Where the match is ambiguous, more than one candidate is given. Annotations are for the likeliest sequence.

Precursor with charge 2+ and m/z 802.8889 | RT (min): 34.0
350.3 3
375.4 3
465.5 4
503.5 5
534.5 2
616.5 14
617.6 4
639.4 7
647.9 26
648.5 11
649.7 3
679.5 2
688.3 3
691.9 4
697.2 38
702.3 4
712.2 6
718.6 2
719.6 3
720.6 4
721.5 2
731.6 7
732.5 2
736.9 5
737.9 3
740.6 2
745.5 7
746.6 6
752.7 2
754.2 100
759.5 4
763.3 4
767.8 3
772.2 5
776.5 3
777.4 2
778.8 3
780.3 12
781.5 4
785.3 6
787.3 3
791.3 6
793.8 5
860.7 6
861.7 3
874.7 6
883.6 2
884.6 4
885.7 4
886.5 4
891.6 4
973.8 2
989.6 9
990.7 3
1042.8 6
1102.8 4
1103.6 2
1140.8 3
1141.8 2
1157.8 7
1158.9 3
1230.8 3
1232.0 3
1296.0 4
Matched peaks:
b3	350.3
y3	375.4
b4	465.5
y4	503.5
b5-H3PO4	534.5
y5	616.5
y5 isotope	617.6
y11-H3PO4++	647.9
y11++	697.2
y6	731.6
y6 isotope	732.5
b6	745.5
precursor-H3PO4++	754.2
b7-H3PO4	776.5
y7	860.7
y7 isotope	861.7
b7	874.7
b8-H3PO4	891.6
b8	989.6
b8 isotope	990.7
y9-H3PO4	1042.8
b9	1102.8
y10-H3PO4	1157.8
y10-H3PO4 isotope	1158.9
b10	1230.8
Peptide: LVHDS[+79.9663]LEDLQVTR (high)
PTMs: phosphorylation on S5; Monoisotopic mass: 1603.7607 Da; Intensity explained: 63%; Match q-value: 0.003; Protein: Polyamine-transporting ATPase 13A3 (ATP13A3, A0A8C0T631); Position in protein: 813-825; Precursor neutral mass: 1603.763 Da

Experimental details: The sample material stems from Canis lupus familiaris. The sample: treatment: GST-galectin 8 pull-down; extract: apical biotinylation and two-step affinity purification. Digestion of the proteins employed trypsin. Note that the data were acquired on LTQ Orbitrap Elite with CID fragmentation. Fragment tolerance: 0.5 m/z.